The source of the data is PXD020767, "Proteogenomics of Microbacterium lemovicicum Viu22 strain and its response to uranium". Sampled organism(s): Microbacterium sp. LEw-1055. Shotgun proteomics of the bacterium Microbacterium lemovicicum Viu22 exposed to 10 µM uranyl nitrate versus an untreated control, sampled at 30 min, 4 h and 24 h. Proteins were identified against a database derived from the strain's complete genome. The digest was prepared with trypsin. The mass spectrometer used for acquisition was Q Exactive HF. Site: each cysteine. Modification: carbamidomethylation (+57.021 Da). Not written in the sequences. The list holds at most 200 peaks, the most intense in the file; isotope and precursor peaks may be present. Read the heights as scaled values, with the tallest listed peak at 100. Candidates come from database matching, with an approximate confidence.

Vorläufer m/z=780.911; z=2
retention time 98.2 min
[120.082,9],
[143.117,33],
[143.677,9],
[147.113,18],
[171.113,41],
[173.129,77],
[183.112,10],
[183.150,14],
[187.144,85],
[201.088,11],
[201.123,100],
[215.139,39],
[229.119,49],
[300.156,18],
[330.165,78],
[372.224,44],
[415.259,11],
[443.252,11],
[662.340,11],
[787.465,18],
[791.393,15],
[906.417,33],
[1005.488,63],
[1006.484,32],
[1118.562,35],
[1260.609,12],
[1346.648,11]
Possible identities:
1. TLDLIVDEAELSSR, 0.50
2. TLDLLVDEAELSSR, 0.50
These differ only by I and L, which have the same mass.
Measured neutral mass: 1559.807 Da
Interpreted peaks (top candidate):
662.340 y6
791.393 y7
906.417 y8
1005.488 y9
1118.562 y10
215.139 b2
330.165 b3
443.252 b4
187.144 a2
173.129 internal LS-CO
183.112 internal LS-H2O
201.088 internal EA
201.123 internal LS
229.119 internal LD
1006.484 y9 13C